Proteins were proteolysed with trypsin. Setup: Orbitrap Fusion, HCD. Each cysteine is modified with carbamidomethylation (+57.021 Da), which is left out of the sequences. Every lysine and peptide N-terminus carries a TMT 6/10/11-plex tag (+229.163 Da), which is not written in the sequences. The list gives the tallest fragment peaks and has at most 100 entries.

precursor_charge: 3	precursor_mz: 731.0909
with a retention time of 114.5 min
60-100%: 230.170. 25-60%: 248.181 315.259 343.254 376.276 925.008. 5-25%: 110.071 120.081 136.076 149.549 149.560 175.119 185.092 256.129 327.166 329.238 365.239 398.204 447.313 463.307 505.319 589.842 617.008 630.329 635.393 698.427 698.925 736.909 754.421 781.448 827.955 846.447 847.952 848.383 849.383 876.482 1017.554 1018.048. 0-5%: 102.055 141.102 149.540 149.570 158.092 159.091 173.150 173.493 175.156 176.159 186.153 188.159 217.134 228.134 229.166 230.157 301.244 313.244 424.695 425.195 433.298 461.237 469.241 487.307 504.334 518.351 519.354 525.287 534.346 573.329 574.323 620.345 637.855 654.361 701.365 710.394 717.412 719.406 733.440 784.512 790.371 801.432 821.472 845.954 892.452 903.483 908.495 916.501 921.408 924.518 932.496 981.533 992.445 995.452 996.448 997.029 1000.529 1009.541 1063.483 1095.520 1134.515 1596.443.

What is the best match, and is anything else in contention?
IPPFSLESNKDEK 0.99

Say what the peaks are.
cleaved tag 230.170, y12++ 925.008, y1+ 376.276, b1+ 343.254, a1+ 315.259, imm F 120.081, y11++ 876.482, y12+++ 617.008, y2+ 505.319, y6++ 589.842, y10++ 827.955, y9++ 754.421, y2-H2O+ 487.307, y12-NH3++ 916.501, b3-H2O+ 519.354, y3+ 620.345, y7++ 654.361, b12++ 908.495, imm E 102.055
Likely co-fragmented peptide: VGEDAWIKDTTGTALR [z=3] - y1+ 175.119, b4+ 630.329, b5+ 701.365, y7+ 719.406, b7+ 1000.529